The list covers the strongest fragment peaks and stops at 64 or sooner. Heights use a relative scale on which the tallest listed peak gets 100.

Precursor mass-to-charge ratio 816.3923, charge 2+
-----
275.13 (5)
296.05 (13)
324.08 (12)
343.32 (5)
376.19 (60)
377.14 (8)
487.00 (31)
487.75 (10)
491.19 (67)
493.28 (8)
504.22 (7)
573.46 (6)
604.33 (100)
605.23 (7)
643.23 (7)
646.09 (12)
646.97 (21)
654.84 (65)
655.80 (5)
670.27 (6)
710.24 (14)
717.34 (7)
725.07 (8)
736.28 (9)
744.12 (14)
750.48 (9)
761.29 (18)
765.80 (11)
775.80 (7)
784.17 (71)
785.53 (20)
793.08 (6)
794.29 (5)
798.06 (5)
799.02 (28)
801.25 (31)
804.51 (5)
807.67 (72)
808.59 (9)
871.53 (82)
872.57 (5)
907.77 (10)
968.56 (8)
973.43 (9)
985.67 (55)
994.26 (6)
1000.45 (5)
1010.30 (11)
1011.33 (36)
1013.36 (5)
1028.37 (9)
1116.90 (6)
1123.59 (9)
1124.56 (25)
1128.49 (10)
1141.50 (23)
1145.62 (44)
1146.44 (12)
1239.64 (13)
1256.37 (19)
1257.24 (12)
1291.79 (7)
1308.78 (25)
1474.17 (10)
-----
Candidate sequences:
1. C[Carbamidomethyl]YYC[Carbamidomethyl]NGPILDK[TMT6plex], 0.99
Modifications: carbamidomethylation on C1, carbamidomethylation on C4 and a TMT 6/10/11-plex tag on K11
Formula: C69[13C]4H111N16[15N]O21S2
Theoretical neutral mass: 1630.7686 Da
Matched intensity: 75%
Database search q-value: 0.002
Protein's organism: Homo sapiens
Order taken from the database: G6-P7
Peak assignments:
- a2, 296.05
- b2, 324.08
- y1, 376.19
- y1 13C, 377.14
- b3, 487.00
- y2, 491.19
- y7²⁺, 493.28
- y8²⁺, 573.46
- y3, 604.33
- y3 13C, 605.23
- b4, 646.97
- y9²⁺, 654.84
- y4, 717.34
- y10²⁺, 736.28
- b5-NH3, 744.12
- b5, 761.29
- b6-NH3, 801.25
- precursor-H2O²⁺, 807.67
- y6, 871.53
- y6 13C, 872.57
- y7-NH3, 968.56
- y7, 985.67
- a8, 1000.45
- b8-H2O, 1010.30
- b8-NH3, 1011.33
- b8, 1028.37
- b9-H2O, 1123.59
- b9-NH3, 1124.56
- y8-NH3, 1128.49
- b9, 1141.50
- y8, 1145.62
- y8 13C, 1146.44
- b10, 1256.37
- b10 13C, 1257.24
- y9-NH3, 1291.79
- y9, 1308.78

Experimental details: The specimen is from Homo sapiens. Sample conditions: material: cell line lysate. Proteolytic enzyme: trypsin. The fragmentation method was CID, and the measurements were made on Orbitrap Fusion. MS2 resolution: low (0.5 m/z tolerance).